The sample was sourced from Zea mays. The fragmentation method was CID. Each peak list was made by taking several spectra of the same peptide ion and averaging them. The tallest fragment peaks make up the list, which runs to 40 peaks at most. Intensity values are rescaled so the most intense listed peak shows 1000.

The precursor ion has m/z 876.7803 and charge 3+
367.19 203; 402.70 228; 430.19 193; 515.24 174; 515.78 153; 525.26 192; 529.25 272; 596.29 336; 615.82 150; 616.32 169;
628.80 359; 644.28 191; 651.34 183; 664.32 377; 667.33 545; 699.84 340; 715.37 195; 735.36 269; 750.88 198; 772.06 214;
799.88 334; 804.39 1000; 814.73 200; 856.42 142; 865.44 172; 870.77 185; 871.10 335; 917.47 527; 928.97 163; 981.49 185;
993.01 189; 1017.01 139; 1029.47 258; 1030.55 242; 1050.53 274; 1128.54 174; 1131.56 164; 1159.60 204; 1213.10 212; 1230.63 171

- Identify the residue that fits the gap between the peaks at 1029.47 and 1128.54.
  That is a gap of 99.07, so it matches valine (V) (residue mass 99.07).

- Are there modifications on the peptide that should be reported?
  None.

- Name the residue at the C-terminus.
  Lysine, i.e. K.

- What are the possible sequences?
  SVENVDKQEVAGAAAELLHAASAYGK (99%)

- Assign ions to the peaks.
  y3 367.19
y8++ 402.70
b4 430.19
b9++ 515.24
y10++ 515.78
y5 525.26
b5 529.25
y6 596.29
y12++ 615.82
y12++ iso1 616.32
b12++ 628.80
b6 644.28
y13++ 651.34
b13++ 664.32
y7 667.33
b14++ 699.84
y15++ 715.37
b15++ 735.36
y16++ 750.88
b16++ 799.88
y8 804.39
y24+++ 814.73
b17++ 856.42
prec-H2O+++ 870.77
prec-NH3+++ 871.10
y9 917.47
y19++ 928.97
b19++ 981.49
y20++ 993.01
b20++ 1017.01
b9 1029.47
y10 1030.55
y21++ 1050.53
b10 1128.54
b23++ 1131.56
y11 1159.60
y12 1230.63